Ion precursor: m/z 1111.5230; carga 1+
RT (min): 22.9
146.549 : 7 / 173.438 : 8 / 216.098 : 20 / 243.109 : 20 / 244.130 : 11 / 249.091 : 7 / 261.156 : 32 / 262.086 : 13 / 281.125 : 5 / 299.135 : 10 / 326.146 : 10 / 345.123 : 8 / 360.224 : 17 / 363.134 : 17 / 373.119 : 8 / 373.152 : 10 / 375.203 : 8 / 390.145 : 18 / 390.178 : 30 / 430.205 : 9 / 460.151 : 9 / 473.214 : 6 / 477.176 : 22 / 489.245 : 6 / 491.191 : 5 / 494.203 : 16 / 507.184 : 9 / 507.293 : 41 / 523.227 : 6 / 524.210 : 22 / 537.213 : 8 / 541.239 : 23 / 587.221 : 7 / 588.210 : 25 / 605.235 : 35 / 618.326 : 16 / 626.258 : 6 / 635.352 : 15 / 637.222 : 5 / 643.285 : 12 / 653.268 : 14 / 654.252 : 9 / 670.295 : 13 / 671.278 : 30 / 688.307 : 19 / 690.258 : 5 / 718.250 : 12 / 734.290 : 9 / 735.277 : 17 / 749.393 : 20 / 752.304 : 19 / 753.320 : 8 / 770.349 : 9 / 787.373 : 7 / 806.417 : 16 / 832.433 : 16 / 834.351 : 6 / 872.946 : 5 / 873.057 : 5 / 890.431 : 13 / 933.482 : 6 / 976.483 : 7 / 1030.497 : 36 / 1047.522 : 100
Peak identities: 261.156 [y2] | 360.224 [y3] | 507.293 [y4] | 635.352 [y5] | 749.393 [y6] | 216.098 [b2] | 363.134 [b3] | 477.176 [b4] | 605.235 [b5] | 752.304 [b6] | 618.326 [y5-NH3] | 832.433 [y7-CH4SO] | 933.482 [y8-CH4SO] | 299.135 [b3-CH4SO] | 460.151 [b4-NH3] | 541.239 [b5-CH4SO] | 587.221 [b5-H2O] | 588.210 [b5-NH3] | 688.307 [b6-CH4SO] | 734.290 [b6-H2O] | 735.277 [b6-NH3] | 787.373 [b7-CH4SO] | 834.351 [b7-NH3] | 1047.522 [prec-CH4SO] | 375.203 [int QFV] | 390.145 [int M[Oxidation]NQ] | 390.178 [int NQF] | 489.245 [int NQFV] | 491.191 [int TM[Oxidation]NQ] | 537.213 [int M[Oxidation]NQF]
Candidate peptides: {"NTM[Oxidation]NQFVNK": 0.99}
Explained intensity: 61%
Cleavages seen: 6 of 8
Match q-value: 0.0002
Protein: COP9 signalosome complex subunit 6 (COPS6, Q7L5N1)
Protein's organism: Homo sapiens
Precursor neutral mass: 1110.516 Da
Order not shown by the fragments: N1-T2, N8-K9

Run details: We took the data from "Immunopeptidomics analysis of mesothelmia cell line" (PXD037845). Sample source (organism): Homo sapiens. Keep in mind that nobody digested this sample with a protease before measuring it. The spectra were recorded on Orbitrap Fusion.